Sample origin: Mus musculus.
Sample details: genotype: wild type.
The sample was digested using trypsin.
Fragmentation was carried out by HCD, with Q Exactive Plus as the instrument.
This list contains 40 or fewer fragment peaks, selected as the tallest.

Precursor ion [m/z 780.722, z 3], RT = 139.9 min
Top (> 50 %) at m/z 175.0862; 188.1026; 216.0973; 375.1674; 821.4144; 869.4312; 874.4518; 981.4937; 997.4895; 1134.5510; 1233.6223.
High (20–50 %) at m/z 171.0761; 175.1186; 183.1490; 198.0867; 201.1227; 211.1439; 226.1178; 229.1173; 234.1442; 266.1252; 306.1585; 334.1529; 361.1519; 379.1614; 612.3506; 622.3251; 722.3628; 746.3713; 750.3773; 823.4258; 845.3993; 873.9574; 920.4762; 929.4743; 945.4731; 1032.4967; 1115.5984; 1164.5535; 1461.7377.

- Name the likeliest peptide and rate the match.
  NTYSQTALDIVHQFTTSQASK - near certain

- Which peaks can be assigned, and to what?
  {"b2": 216.0973, "y10": 1134.5510, "a2": 188.1026, "y9": 997.4895, "y8": 869.4312, "y18++": 981.4937, "y16++ isotope": 874.4518, "y11": 1233.6223, "int. LD-CO": 201.1227, "y2": 234.1442, "y16++": 873.9574, "b3-H2O": 361.1519, "int. LD": 229.1173, "b2-H2O": 198.0867, "int. HQ": 266.1252, "y17-NH3++": 929.4743, "b3": 379.1614, "y13": 1461.7377, "y7": 722.3628, "y15++": 823.4258}

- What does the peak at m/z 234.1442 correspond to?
  m/z 234.1442 is labelled y2, which refers to the last 2 residues (SK), charge 1+.

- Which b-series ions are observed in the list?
  b2 and b3.